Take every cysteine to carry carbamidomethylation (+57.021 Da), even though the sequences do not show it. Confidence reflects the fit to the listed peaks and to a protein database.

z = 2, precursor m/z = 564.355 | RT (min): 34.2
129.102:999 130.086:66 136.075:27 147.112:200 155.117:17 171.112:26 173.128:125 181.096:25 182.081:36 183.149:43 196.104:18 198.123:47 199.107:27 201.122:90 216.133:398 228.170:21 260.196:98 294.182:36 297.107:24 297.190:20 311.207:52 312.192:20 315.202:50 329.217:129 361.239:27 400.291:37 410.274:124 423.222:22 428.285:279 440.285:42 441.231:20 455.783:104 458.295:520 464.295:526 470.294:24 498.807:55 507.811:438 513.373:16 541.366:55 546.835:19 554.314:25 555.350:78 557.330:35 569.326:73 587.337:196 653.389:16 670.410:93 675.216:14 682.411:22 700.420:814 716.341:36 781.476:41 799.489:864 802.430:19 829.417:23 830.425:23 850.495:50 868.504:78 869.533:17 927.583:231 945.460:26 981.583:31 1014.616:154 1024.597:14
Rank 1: LSKVLEPTLK [99%]
Formula: C52H94N12O15
Observed mass: 1126.695 Da
Ions assigned: y1-H2O = 129.102, y7 = 799.489, y6 = 700.420, y8^2+ = 464.295, y4 = 458.295, y9^2+ = 507.811, internal SK = 216.133, b4 = 428.285, y8 = 927.583, y1 = 147.112, y5 = 587.337, y9 = 1014.616, b3 = 329.217, a2 = 173.128, b4-H2O = 410.274, y8-NH3^2+ = 455.783, y2 = 260.196, b6 = 670.410, b2 = 201.122, prec-H2O^2+ = 555.350, b8 = 868.504, y5-H2O = 569.326, y1-NH3 = 130.086, y9-H2O^2+ = 498.807, b5 = 541.366, b3-H2O = 311.207, internal SKV = 315.202, b8-H2O = 850.495, internal SK-H2O = 198.123, y4-H2O = 440.285, y7-H2O = 781.476, a4 = 400.291, y3 = 361.239, internal PT = 199.107, internal PT-CO = 171.112, internal PT-H2O = 181.096, internal KVLE = 470.294, y6-H2O = 682.411, internal KV = 228.170, b3-NH3 = 312.192, internal SKV-H2O = 297.190, internal LEPT = 441.231, b6-NH3 = 653.389, a5 = 513.373

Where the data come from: Sample: Homo sapiens. Fragmentation used: HCD.